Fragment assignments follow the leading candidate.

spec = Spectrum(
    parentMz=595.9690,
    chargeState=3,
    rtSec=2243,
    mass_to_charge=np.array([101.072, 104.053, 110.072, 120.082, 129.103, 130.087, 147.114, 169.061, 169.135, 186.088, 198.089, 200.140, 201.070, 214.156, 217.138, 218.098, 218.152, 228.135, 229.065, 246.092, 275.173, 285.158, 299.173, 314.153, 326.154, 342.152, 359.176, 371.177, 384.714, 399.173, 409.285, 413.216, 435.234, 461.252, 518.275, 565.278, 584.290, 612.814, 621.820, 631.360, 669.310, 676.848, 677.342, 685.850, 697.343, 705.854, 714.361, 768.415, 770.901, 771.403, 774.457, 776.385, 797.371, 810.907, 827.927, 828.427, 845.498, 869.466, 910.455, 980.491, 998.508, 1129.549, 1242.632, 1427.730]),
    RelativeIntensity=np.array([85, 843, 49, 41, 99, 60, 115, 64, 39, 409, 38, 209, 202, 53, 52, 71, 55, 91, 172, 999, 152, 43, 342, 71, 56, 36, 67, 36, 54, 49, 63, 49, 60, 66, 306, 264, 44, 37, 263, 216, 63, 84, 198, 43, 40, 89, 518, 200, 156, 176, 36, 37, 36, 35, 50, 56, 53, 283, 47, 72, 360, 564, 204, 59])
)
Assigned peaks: y1 (147.114); y2 (218.152); y3 (275.173); y4 (461.252); y5 (518.275); y6 (631.360); y7 (768.415); y7(2+) (384.714); y8 (869.466); y8(2+) (435.234); y9 (998.508); y10 (1129.549); y10(2+) (565.278); y11 (1242.632); y11(2+) (621.820); y12(2+) (685.850); y13(2+) (714.361); y14(2+) (770.901); y15(2+) (827.927); b2 (246.092); b3 (359.176); y1-18 (129.103); y1-17 (130.087); y2-18 (200.140); y9-18 (980.491); y11-18(2+) (612.814); y12-18(2+) (676.848); y12-17(2+) (677.342); y13-17(2+) (705.854); b2-17 (229.065); b3-17 (342.152); b4-17 (399.173); a2 (218.098); GQ internal (186.088); NI internal (228.135); NIG internal (285.158); IGQ internal (299.173); NIGQ internal (413.216); imm Q (101.072); imm M (104.053); imm H (110.072); y14(2+) 13C (771.403); y15(2+) 13C (828.427)
Peptide matches: {"MNIGQIMETHLGWGAK": "almost certain"}
Modifications: none | Formula: C78H124N22O22S2 | Error: +8.4 ppm | Matched intensity: 88% | Backbone bonds with an ion: 15 of 15 | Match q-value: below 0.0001 | Measured neutral mass: 1784.885 Da | Order not fixed by the main ion series: none

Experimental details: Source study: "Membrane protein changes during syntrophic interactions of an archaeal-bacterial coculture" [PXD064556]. The study's record names Nitratidesulfovibrio vulgaris str. Hildenborough and Methanococcus maripaludis S2. The study examines how membrane proteins change when the methanogenic archaeon Methanococcus maripaludis grows in syntrophic coculture with the bacterium Desulfovibrio vulgaris. Monocultures of each partner and cocultures were grown anaerobically in CCMA medium to stationary phase, in 5 biological replicates each, and analysed by label-free proteomics. Sample conditions: material: whole cells; medium: CCMA medium, anaerobic, 37 °C; time: stationary phase. Protease: trypsin. Peptides were fragmented with HCD and the spectra were recorded on Orbitrap Exploris 480.